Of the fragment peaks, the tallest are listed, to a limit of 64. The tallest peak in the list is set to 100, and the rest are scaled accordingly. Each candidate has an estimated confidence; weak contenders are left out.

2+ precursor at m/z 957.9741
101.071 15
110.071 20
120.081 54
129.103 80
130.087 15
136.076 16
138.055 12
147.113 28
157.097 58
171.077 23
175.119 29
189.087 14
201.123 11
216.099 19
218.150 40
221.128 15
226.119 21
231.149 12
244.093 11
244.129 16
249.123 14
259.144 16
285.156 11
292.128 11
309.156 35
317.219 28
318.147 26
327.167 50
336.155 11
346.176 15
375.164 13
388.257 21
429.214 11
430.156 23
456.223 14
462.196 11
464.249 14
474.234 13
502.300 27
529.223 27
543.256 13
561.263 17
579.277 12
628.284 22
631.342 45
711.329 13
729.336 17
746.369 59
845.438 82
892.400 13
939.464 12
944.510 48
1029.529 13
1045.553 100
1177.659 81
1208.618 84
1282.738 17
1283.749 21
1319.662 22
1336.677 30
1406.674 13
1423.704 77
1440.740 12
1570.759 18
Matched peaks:
ion	m/z
y1	147.113
y2	218.150
y3	317.219
y4	388.257
y5	502.300
y6	631.342
y7	746.369
y8	845.438
y9	944.510
y10	1045.553
y11	1208.618
y12	1336.677
y13	1423.704
b1	157.097
b2	244.129
b5	579.277
y1-NH3	130.087
y2-NH3	201.123
y7-NH3	729.336
y13-NH3	1406.674
b2-H2O	226.119
b3-H2O	327.167
b4-H2O	474.234
b5-H2O	561.263
a1	129.103
internal-ST-H2O	171.077
internal-ST	189.087
internal-SQ	216.099
internal-TF-CO	221.128
internal-EN	244.093
internal-TF	249.123
internal-NAV	285.156
internal-QY	292.128
internal-STF-H2O	318.147
internal-STF	336.155
internal-DENA	430.156
Imm-Q	101.071
Imm-F	120.081
Imm-Y	136.076
Likeliest peptide: [Carbamyl]-ISTFSQYTVVDENAVAK (99%)
Modifications: carbamylation on the N-terminus
Theoretical neutral mass: 1913.9371 Da
Share of listed intensity explained: 72%
Cleavages seen: 15 of 16
Source protein: Alcohol dehydrogenase 1A (ADH1A, P07327)
Protein positions: 144-160
Measured neutral mass: 1913.934 Da
Stretches of unproven order: T3-F4

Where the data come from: Species of origin: Homo sapiens. Sample details: material: liver tissue; method: LC-MS/MS, Q Exactive HF. Note that fragmentation was by HCD.